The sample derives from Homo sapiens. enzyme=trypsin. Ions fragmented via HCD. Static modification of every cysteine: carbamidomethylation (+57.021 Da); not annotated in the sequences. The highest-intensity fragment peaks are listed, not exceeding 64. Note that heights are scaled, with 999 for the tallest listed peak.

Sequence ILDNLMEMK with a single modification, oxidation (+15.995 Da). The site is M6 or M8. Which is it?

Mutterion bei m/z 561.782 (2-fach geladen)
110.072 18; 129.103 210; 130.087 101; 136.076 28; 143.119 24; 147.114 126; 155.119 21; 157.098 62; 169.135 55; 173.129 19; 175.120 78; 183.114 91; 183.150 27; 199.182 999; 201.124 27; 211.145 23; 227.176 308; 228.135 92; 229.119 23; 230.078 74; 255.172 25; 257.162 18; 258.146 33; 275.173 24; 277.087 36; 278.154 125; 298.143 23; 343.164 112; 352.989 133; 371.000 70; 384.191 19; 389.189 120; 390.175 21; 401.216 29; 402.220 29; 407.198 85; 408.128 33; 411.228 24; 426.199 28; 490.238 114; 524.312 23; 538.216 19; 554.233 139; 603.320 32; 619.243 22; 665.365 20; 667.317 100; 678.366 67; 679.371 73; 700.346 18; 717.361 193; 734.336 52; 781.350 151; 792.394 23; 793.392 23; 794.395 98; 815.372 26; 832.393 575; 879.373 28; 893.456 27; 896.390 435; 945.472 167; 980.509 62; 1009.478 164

Judged by y2 at 278.154 and y3 at 407.198, the fit is to M6 and not to M8. site: M6 | peptide: ILDNLM(+15.99)EMK.

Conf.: confident, 99%
Peaks accounted for:
m/z 129.103: y1-H2O
m/z 130.087: y1-NH3
m/z 147.114: y1
m/z 199.182: a2
m/z 201.124: int. LD-CO
m/z 227.176: b2
m/z 228.135: int. NL
m/z 229.119: int. LD
m/z 230.078: int. DN
m/z 277.087: int. M(+15.99)E
m/z 278.154: y2
m/z 343.164: int. LDN
m/z 389.189: y3-H2O
m/z 390.175: y3-NH3
m/z 407.198: y3
m/z 408.128: int. M(+15.99)EM
m/z 490.238: y4-CH4SO
m/z 554.233: y4
m/z 603.320: y5-CH4SO
m/z 667.317: y5
m/z 717.361: y6-CH4SO
m/z 832.393: y7-CH4SO
m/z 879.373: y7-NH3
m/z 896.390: y7
m/z 945.472: y8-CH4SO
m/z 1009.478: y8